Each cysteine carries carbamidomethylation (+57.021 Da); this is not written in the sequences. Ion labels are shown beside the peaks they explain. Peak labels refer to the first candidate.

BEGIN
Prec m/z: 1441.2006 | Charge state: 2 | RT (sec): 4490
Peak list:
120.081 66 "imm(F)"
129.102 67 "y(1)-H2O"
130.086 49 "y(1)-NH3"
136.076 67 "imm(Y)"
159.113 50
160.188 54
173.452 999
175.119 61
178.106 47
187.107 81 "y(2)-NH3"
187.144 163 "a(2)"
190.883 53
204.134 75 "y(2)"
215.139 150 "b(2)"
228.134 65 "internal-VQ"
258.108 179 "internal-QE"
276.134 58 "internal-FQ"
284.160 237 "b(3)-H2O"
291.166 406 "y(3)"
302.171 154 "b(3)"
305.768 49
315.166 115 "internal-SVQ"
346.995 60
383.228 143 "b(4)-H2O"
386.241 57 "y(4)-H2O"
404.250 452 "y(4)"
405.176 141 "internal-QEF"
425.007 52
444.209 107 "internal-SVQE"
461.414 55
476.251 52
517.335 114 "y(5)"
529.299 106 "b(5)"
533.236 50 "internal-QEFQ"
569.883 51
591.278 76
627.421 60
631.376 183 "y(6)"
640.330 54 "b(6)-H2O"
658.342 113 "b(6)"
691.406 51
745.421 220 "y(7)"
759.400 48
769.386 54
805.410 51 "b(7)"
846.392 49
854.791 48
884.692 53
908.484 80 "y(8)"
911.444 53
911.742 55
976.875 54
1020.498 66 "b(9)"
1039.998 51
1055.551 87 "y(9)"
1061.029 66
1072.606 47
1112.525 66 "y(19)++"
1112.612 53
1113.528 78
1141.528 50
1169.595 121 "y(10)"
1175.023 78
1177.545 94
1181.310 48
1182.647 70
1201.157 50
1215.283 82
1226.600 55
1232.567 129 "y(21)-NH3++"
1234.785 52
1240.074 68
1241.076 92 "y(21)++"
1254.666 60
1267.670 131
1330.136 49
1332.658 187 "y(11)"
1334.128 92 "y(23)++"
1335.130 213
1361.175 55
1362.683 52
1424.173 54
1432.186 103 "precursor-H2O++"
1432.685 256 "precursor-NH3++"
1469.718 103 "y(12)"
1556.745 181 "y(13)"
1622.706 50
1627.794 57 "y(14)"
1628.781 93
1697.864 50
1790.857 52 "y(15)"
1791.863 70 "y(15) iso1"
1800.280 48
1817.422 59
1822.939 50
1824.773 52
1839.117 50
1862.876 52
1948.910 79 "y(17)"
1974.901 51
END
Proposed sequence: TISVQEFQSAYASHYNFYNNLLSGK
Chance of being right: 0.99
Calculated monoisotopic mass: 2880.3719 Da
Matched intensity: 56%
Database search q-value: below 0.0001
Protein match: Peptidyl-prolyl cis-trans isomerase (SMUL_2042, A0AA86APA5)
Location: 47-71
Taxon: Sulfurospirillum multivorans

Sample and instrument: The study's record names Sulfurospirillum multivorans and Sulfurospirillum cavolei NBRC 109482. Recorded for this sample: material: cells; extract: crude extract, short SDS gel cleanup. The protein sample was treated with trypsin for digestion. Spectra were acquired by HCD fragmentation; the instrument was Orbitrap Fusion.